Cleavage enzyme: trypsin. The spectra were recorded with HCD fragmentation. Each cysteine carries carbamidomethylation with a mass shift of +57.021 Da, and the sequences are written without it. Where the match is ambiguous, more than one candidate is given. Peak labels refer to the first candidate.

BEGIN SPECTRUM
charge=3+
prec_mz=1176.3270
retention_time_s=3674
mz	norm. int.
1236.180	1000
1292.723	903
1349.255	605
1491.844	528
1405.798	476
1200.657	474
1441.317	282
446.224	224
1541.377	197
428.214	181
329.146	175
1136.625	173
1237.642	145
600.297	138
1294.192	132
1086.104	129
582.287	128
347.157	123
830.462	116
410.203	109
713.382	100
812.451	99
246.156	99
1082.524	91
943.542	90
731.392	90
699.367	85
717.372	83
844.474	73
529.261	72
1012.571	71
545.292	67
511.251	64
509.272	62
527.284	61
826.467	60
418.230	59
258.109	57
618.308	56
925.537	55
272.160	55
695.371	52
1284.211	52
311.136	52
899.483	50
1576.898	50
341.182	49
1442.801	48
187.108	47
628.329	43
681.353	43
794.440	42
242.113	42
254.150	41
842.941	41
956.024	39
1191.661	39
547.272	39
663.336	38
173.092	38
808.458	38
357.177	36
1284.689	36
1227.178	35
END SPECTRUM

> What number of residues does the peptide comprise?
35 residues.

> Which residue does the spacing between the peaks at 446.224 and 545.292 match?
With a residue mass of 99.068, valine (V) matches the gap of 99.068.

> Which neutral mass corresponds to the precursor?
Taking the proton mass 1.00728 off the m/z and then multiplying by 3 gives 3525.959 Da.

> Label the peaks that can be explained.
y2 246.156; y12 1082.524; y14^2+ 663.336; y17^2+ 842.941; y18^2+ 899.483; y19^2+ 956.024; y20^2+ 1012.571; y21^2+ 1086.104; y22^2+ 1136.625; y23^2+ 1200.657; y24^2+ 1236.180; y25^2+ 1292.723; y26^2+ 1349.255; y27^2+ 1405.798; y28^2+ 1441.317; y29^2+ 1491.844; y30^2+ 1541.377; b2 187.108; b5 446.224; b6 545.292; b8 717.372; b9 830.462; b10 943.542; b32^2+ 1576.898; y24-18^2+ 1227.178; y25-17^2+ 1284.211; b4-18 357.177; b5-18 428.214; b6-18 527.284; b7-18 628.329; b8-18 699.367; b9-18 812.451; b10-18 925.537; a5 418.230; int. TA 173.092; int. GPS 242.113; int. TAV-18 254.150; int. GEA 258.109; int. TAV 272.160; int. GPSS 329.146; int. SSTA 347.157

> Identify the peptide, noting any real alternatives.
1) VSSTAVTALLLAQTFLLLFLVSRPGPSSPAGGEAR [almost certain]